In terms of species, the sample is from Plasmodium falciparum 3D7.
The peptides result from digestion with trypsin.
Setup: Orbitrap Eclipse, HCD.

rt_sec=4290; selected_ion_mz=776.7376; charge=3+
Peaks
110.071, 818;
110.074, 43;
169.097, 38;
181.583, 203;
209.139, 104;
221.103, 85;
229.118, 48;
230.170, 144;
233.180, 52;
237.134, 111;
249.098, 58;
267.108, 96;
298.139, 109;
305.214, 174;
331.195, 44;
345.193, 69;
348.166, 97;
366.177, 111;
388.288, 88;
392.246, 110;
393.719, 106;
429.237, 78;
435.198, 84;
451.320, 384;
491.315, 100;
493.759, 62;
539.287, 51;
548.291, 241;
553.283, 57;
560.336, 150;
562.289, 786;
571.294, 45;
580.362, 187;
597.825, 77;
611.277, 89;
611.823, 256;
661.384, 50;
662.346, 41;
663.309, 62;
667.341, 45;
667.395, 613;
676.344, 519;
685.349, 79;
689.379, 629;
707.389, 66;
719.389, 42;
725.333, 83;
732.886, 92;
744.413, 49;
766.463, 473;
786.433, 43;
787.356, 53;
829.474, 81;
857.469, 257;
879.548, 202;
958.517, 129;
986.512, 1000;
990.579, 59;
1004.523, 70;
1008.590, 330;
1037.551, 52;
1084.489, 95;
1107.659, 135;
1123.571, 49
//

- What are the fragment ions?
  451.320 y1, 580.362 y2, 667.395 y3, 766.463 y4, 879.548 y5, 1008.590 y6, 1107.659 y7, 392.246 b1, 491.315 b2, 787.356 b4, 1084.489 b7, 611.277 b8^2, 725.333 b10^2, 990.579 y6-H2O, 560.336 b3-H3PO4, 689.379 b4-H3PO4, 786.433 b5-H3PO4, 857.469 b6-H3PO4, 986.512 b7-H3PO4, 1123.571 b8-H3PO4, 562.289 b8-H3PO4^2, 611.823 b9-H3PO4^2, 676.344 b10-H3PO4^2, 732.886 b11-H3PO4^2, 169.097 internal PA, 209.139 internal HV-CO, 229.118 internal VE, 237.134 internal HV, 249.098 internal EH-H2O, 267.108 internal EH, 298.139 internal EPA, 348.166 internal EHV-H2O, 366.177 internal EHV, 429.237 internal EIVS, 435.198 internal PAEH, 663.309 internal PAEHVE, 110.071 imm. H, 305.214 intact tag

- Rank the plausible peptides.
  (tmtpro)-SVS(ph)EPAEHVEIVSEK(tmtpro)
Confidence in the match: 98%
Other contenders: n/a

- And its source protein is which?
  Glutamate-rich protein GLURP (PF3D7_1035300, Q8IJ56), residues 651 to 665.